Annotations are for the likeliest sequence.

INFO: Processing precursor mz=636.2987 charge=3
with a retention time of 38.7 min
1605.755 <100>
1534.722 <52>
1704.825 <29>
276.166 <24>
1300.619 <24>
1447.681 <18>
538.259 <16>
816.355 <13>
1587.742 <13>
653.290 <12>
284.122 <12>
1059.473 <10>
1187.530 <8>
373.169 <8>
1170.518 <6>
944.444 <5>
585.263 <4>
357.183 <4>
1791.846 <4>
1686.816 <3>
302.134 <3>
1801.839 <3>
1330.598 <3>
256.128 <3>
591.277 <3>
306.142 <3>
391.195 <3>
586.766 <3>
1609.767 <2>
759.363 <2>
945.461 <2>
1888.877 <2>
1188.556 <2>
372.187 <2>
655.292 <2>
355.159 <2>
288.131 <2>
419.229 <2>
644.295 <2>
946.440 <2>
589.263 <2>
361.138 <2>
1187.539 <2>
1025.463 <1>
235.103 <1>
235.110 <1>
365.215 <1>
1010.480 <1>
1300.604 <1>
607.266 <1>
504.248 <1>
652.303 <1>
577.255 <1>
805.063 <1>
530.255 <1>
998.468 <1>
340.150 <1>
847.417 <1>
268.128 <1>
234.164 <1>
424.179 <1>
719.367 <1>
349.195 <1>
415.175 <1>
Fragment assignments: {"276.166": "y2", "391.195": "y3", "538.259": "y4", "653.290": "y5", "816.355": "y6", "944.444": "y7", "1059.473": "y8", "1187.530": "y9", "1300.619": "y10", "1447.681": "y11", "1534.722": "y12", "1605.755": "y13", "1704.825": "y14", "1791.846": "y15", "302.134": "b3", "373.169": "b4", "607.266": "b6", "1170.518": "y9-NH3", "585.263": "y9-H2O++", "759.363": "y12-NH3++", "1587.742": "y13-H2O", "1686.816": "y14-H2O", "284.122": "b3-H2O", "355.159": "b4-H2O", "589.263": "b6-H2O", "306.142": "internal ASF", "372.187": "internal QDK", "419.229": "internal ASFL", "504.248": "internal FLQD"}
Best candidate: DSVASFLQDKYDFDTR
P(correct): 0.99
Modified residues: none
Chemical formula: C84H123N21O30
Calculated mass: 1905.8745 Da
Error: -0.1 ppm
Matched intensity: 86%
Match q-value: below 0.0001
Protein match: Acyl-CoA dehydrogenase, short-chain specific (CCNA_01369, A0A0H3C7X5)
Position in protein: 14-29
Order not fixed by the main ion series: T15-R16

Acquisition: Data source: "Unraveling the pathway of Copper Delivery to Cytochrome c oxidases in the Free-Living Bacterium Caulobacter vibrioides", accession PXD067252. Species of origin: Caulobacter vibrioides NA1000. Recorded for this sample: strain: NA1000; material: whole cells. The protease used was trypsin. Instrument: timsTOF Pro.